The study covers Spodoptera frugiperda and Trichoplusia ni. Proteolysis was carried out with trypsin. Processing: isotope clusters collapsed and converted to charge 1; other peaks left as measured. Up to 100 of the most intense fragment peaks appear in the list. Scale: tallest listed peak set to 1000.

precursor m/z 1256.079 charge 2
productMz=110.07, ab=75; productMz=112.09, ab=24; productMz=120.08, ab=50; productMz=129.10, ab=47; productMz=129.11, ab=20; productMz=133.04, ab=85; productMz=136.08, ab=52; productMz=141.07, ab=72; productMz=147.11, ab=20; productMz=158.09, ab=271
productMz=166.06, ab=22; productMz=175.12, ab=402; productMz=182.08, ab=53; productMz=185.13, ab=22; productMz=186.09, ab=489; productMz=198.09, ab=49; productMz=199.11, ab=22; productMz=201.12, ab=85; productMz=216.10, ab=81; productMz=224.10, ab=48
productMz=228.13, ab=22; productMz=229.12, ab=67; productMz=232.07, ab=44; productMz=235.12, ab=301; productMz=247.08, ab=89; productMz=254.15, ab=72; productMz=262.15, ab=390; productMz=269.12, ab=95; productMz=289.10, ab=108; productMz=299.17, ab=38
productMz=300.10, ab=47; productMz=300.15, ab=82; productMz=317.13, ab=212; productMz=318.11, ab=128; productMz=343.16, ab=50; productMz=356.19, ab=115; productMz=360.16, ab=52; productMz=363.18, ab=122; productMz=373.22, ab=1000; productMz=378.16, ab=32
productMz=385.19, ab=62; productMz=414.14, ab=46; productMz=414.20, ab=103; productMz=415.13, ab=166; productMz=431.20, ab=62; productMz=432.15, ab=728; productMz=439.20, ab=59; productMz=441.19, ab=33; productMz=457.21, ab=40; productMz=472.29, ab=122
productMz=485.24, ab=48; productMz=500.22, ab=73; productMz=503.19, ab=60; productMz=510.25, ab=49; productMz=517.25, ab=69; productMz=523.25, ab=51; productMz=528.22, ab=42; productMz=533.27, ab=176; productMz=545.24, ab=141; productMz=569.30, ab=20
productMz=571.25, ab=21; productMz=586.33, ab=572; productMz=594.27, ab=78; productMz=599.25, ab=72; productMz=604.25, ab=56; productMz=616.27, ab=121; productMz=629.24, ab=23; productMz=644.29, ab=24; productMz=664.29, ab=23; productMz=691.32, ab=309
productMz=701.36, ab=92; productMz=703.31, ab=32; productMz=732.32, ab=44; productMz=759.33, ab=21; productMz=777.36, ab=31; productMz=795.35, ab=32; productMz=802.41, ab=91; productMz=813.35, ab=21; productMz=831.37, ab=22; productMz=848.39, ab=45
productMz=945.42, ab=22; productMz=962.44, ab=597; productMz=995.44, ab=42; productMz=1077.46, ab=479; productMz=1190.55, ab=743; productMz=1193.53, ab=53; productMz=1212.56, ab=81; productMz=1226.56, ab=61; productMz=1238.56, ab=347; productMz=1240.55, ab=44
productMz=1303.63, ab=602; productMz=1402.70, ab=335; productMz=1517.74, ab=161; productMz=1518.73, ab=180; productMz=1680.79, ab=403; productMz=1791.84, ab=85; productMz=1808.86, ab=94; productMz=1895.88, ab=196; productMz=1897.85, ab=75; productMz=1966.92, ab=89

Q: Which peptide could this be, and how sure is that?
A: NAMDIASQYDVILDC[+57.0215]TDNVPTR (very high)

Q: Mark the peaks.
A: 112.09 [Imm-R-NH3] | 129.11 [Imm-R] | 133.04 [Imm-C(cam)] | 136.08 [Imm-Y] | 158.09 [a2] | 175.12 [y1] | 185.13 [int IA] | 186.09 [b2] | 198.09 [int SQ-H2O] | 199.11 [int PT] | 201.12 [int DI-CO] | 216.10 [int SQ] | 229.12 [int DI] | 247.08 [int MD] | 300.10 [b3-NH3] | 300.15 [int DIA] | 317.13 [b3] | 318.11 [int AMD] | 356.19 [y3-NH3] | 360.16 [int MDI] | 373.22 [y3] | 414.14 [b4-H2O] | 415.13 [b4-NH3] | 431.20 [int AMDI] | 432.15 [b4] | 472.29 [y4] | 517.25 [a5] | 528.22 [b5-NH3] | 545.24 [b5] | 569.30 [y5-NH3] | 586.33 [y5] | 599.25 [b6-NH3] | 616.27 [b6] | 701.36 [y6] | 703.31 [b7] | 802.41 [y7] | 813.35 [b8-H2O] | 831.37 [b8] | 945.42 [y8-NH3] | 962.44 [y8] | 1077.46 [y9] | 1190.55 [y10] | 1303.63 [y11] | 1402.70 [y12] | 1517.74 [y13] | 1518.73 [y13 iso1] | 1680.79 [y14] | 1791.84 [y15-NH3] | 1808.86 [y15] | 1895.88 [y16] | 1966.92 [y17]